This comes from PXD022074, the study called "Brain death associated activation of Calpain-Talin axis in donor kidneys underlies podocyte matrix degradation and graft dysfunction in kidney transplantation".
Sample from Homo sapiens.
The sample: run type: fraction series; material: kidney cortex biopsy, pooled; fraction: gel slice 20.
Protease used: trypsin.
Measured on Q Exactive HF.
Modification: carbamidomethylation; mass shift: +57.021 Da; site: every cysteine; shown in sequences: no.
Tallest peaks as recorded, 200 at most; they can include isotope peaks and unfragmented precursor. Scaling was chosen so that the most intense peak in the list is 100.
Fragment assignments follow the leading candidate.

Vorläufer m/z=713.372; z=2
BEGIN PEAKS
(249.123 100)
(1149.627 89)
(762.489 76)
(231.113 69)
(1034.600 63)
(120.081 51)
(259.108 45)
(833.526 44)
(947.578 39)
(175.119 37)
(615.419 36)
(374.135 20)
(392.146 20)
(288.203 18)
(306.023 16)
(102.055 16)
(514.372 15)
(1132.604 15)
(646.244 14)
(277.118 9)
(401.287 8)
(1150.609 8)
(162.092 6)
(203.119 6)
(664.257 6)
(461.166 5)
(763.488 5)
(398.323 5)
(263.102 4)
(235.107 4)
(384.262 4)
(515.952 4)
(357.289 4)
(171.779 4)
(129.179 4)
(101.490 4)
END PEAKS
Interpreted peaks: 175.119 is y1 +R, 288.203 is y2 +L, 401.287 is y3 +L, 514.372 is y4 +L, 615.419 is y5 +T, 762.489 is y6 +F, 833.526 is y7 +A, 947.578 is y8 +N, 1034.600 is y9 +S, 1149.627 is y10 +D, 277.118 is b2 +[+42.0106]-SF, 392.146 is b3 +D, 664.257 is b6 +SNA, 384.262 is y3-NH3, 1132.604 is y10-NH3, 259.108 is b2-H2O, 374.135 is b3-H2O, 461.166 is b4-H2O, 646.244 is b6-H2O, 102.055 is a1, 249.123 is a2, 235.107 is FD-CO internal, 263.102 is FD internal, 120.081 is Imm-F, 763.488 is y6 M+1
Leading candidate: [+42.0106]-SFDSNAFTLLLR - probable, 85%
Elemental formula: C65H100N16O20
Theoretical neutral mass: 1424.7300 Da
Backbone bonds with an ion: 10 of 11
Organism: Homo sapiens
Measured neutral mass: 1424.729 Da
Order not fixed by the main ion series: S1-F2